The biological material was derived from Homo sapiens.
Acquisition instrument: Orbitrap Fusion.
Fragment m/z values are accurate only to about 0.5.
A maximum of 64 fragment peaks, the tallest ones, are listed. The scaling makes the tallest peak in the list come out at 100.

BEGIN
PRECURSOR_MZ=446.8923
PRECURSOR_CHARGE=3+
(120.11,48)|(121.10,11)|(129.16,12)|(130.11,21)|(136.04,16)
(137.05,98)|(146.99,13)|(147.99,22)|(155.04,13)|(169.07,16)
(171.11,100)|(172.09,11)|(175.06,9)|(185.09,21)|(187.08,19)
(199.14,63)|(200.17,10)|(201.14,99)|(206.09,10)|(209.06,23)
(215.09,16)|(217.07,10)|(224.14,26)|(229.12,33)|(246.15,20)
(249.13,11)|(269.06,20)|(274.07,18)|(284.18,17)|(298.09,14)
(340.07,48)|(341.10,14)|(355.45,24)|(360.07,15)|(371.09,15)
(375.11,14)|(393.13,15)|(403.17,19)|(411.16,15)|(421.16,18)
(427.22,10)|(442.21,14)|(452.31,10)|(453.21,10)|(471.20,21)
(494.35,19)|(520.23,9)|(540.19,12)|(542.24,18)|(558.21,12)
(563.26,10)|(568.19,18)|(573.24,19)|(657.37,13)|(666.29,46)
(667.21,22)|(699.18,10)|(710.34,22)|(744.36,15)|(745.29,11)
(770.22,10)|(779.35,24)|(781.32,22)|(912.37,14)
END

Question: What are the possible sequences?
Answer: VVDLMAHMASK[+8.0142]E
Posterior probability: 99%

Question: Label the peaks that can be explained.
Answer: 147.99 = y1, 171.11 = a2, 199.14 = b2, 284.18 = y2, 371.09 = y3, 427.22 = b4, 442.21 = y4, 558.21 = b5, 573.24 = y5, 710.34 = y6, 781.32 = y7, 912.37 = y8

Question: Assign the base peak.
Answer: You are looking at a2 at m/z 171.11, which corresponds to the first 2 residues (VV), charge 1+, minus CO.

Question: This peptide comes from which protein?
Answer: Glyceraldehyde-3-phosphate dehydrogenase (GAPDH, P04406), residues 324 to 335.

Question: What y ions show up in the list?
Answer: y1, y2, y3, y4, y5, y6, y7 and y8.